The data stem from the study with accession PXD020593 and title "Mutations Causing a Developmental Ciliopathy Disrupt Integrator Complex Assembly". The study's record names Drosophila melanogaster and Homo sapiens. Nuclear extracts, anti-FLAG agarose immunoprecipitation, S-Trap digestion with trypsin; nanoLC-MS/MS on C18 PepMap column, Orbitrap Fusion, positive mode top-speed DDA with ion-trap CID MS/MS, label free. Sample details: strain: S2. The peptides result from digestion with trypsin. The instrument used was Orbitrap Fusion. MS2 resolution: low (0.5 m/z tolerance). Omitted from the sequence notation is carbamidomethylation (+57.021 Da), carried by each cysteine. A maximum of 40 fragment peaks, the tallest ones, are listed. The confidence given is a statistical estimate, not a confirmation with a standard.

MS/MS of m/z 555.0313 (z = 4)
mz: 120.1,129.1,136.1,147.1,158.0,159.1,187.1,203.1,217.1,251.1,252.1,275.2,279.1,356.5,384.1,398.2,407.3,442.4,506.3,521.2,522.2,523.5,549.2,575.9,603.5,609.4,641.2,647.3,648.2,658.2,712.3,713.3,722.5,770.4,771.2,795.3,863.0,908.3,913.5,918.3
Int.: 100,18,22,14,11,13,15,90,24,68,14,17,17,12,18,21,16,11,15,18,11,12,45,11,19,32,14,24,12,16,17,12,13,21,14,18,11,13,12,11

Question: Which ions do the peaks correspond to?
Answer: y3 = 384.1; y4 = 521.2; y5 = 658.2; y7 = 918.3; y12++ = 722.5; y15++ = 863.0; y15+++ = 575.9; y16++ = 913.5; y16+++ = 609.4; y17+++ = 647.3; b2 = 279.1; a2 = 251.1; immonium F = 120.1

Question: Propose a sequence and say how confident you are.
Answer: FMLTGSHIDAILFLHHHNN
Confidence: confident, 99%

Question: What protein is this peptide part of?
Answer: LD24482p (Dref, Q86NK7, Drosophila melanogaster), residues 691 to 709.

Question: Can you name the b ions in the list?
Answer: b2.

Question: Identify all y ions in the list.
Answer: y3, y4, y5, y7, y12, y15, y16 and y17.

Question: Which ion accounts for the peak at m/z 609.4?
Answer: m/z 609.4 = y16+++; the last 16 residues (TGSHIDAILFLHHHNN), charge 3+.